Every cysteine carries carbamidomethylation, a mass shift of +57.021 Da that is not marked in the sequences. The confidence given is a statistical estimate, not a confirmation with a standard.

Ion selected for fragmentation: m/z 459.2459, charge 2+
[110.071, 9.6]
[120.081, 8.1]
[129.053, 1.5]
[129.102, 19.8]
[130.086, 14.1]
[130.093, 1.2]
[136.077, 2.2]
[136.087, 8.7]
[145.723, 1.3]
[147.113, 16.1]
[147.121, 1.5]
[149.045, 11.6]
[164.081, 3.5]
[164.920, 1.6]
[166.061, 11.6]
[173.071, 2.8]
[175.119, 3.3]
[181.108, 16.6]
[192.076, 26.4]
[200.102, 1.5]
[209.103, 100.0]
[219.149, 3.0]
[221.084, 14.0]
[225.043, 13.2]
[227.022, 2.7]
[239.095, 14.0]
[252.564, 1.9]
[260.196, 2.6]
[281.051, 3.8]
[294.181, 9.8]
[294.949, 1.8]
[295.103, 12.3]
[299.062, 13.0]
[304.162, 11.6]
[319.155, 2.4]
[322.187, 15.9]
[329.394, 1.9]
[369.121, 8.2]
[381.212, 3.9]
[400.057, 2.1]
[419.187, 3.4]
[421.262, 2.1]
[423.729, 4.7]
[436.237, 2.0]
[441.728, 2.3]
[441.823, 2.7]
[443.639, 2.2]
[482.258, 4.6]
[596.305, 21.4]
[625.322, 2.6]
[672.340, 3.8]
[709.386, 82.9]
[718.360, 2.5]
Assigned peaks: y1 +K = 147.11; y2 +F = 294.18; y3 +S = 381.21; y4 +T = 482.26; y5 +N = 596.31; y6 +L = 709.39; y7++ +H = 423.73; b2 +AH = 209.10; b3 +L = 322.19; b4 +N = 436.24; y1-H2O = 129.10; y1-NH3 = 130.09; a2 = 181.11; immonium H = 110.07; immonium F = 120.08
Candidate sequences:
1. AHLNTSFK [near certain]
Molecular formula: C41H64N12O12; Monoisotopic mass: 916.4767 Da; Precursor mass error: +0.6 ppm; Intensity explained: 61%; Cleavages seen: 7 of 7; Stretches of unproven order: none

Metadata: Organism(s): Homo sapiens. MS2 fragmentation method: HCD.